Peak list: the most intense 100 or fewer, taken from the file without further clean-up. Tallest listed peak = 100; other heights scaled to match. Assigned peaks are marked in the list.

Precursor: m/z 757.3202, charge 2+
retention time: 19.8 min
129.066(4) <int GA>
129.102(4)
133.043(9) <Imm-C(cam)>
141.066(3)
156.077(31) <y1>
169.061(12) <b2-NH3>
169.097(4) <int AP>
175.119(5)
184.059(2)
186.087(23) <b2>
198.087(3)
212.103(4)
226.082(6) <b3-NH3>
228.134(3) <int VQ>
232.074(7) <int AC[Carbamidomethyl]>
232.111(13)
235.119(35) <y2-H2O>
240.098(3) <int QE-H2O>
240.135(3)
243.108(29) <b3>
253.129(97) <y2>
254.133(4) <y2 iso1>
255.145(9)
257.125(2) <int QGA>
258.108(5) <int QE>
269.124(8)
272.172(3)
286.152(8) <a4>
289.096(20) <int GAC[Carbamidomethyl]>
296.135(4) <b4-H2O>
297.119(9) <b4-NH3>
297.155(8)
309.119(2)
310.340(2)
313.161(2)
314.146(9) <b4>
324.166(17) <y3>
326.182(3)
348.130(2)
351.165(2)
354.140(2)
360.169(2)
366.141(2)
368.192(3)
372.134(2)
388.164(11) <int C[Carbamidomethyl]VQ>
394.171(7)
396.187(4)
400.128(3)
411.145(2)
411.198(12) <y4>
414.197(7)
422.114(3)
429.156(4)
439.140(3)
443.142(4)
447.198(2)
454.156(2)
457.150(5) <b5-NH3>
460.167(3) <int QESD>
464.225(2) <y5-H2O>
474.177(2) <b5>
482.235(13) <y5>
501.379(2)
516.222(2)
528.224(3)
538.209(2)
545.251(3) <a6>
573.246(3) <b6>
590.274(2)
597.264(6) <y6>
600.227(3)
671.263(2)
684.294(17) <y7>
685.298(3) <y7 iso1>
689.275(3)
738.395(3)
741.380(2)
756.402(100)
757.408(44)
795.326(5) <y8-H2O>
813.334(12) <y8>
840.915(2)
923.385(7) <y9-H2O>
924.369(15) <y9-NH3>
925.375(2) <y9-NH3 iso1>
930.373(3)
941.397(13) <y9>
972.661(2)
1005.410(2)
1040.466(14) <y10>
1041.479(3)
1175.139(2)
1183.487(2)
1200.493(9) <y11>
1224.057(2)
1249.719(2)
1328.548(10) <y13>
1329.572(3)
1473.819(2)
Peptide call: GQGAC[Carbamidomethyl]VQESDASAPH
Estimated confidence: secure, 99%
Modifications: carbamidomethylation on C5; Calculated monoisotopic mass: 1512.6263 Da; Backbone bonds with an ion: 13 of 14; Taxon: Homo sapiens; Order not shown by the fragments: G1-Q2

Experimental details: The specimen is from Homo sapiens. Experimental condition: clinical group: histologically normal; time: fetal; material: gut; extract: basic reversed-phase peptide fractionation; method: basic reversed-phase fractionation, LTQ Orbitrap Elite; fraction: 03. The fragmentation method was HCD.